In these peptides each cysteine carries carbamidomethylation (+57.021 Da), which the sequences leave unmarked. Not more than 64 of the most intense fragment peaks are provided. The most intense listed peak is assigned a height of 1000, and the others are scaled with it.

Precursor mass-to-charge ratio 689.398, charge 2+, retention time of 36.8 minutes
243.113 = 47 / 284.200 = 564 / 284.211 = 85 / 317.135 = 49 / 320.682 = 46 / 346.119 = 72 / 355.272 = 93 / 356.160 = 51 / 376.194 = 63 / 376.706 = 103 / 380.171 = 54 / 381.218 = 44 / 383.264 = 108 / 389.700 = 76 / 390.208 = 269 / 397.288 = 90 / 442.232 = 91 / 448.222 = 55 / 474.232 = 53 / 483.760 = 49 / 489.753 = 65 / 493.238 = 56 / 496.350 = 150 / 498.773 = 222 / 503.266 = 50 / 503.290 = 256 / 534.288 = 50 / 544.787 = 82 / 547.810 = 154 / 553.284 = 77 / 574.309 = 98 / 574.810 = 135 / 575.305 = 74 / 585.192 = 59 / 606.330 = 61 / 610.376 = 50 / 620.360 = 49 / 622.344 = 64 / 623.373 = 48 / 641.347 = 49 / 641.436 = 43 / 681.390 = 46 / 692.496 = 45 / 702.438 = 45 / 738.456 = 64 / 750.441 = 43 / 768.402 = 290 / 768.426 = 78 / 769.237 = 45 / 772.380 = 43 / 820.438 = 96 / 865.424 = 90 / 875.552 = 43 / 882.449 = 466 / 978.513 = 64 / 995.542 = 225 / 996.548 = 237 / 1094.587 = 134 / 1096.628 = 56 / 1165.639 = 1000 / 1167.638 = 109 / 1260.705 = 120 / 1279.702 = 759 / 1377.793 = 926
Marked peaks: 390.208 y(3) +NTR | 503.290 y(4) +L | 768.402 y(6) +QH | 882.449 y(7) +N | 995.542 y(8) +L | 1094.587 y(9) +V | 547.810 y(9)++ | 1165.639 y(10) +A | 284.200 b(3) +VLA | 383.264 b(4) +V | 496.350 b(5) +L | 738.456 b(7) +NQ | 622.344 y(5)-H2O | 376.194 y(6)-NH3++ | 865.424 y(7)-NH3 | 978.513 y(8)-NH3 | 489.753 y(8)-NH3++ | 574.309 y(10)-H2O++ | 574.810 y(10)-NH3++ | 1260.705 y(11)-H2O | 1377.793 precursor | 996.548 y(8) isotope
Match: VLAVLNQHLNTR 0.99
Calculated monoisotopic mass: 1376.7888 Da
Intensity explained: 62%
Bonds covered: 8 of 11
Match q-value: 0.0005
Measured neutral mass: 1376.781 Da

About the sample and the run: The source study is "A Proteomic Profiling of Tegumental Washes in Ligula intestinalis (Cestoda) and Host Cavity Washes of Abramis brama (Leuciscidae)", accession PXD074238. The sample: extract: PBS wash with protease inhibitors. The peptides come from proteins digested with trypsin. For these measurements the instrument was timsTOF Pro.